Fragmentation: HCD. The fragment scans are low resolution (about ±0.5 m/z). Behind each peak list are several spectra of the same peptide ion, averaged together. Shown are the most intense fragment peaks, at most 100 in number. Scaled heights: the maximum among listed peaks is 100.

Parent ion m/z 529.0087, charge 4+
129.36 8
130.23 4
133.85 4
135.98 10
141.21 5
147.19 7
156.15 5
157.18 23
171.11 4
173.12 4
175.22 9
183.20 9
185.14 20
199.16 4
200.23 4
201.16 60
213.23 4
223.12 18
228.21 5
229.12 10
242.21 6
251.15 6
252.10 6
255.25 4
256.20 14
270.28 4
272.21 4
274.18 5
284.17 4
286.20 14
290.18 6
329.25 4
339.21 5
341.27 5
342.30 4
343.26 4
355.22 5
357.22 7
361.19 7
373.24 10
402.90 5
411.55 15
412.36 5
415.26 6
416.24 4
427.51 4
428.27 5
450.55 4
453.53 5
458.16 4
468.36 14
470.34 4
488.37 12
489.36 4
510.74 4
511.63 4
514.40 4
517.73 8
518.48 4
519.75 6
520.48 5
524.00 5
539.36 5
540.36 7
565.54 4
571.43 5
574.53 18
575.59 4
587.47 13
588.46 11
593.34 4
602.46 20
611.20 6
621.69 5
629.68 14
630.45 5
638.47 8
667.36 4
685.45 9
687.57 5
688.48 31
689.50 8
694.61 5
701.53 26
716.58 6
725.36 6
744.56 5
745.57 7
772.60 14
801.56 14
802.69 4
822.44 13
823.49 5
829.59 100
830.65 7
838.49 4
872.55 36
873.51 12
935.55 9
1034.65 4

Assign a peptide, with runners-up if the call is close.
SYC(+57.02)EANLQLVIHNSEAHK (prob. 0.99)

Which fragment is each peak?
147.19  y1
284.17  y2
355.22  y3
571.43  y5
286.20  y5^2
685.45  y6
822.44  y7
935.55  y8
468.36  y8^2
1034.65  y9
517.73  y9^2
574.53  y10^2
251.15  b2
611.20  b5
725.36  b6
223.12  a2
135.98  imm(Y)
823.49  y7+i

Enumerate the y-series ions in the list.
y1, y2, y3, y5, y6, y7, y8, y9 and y10.

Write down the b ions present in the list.
b2, b5 and b6.

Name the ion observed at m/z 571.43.
The peak at m/z 571.43 is y5: the last 5 residues (SEAHK), charge 1+.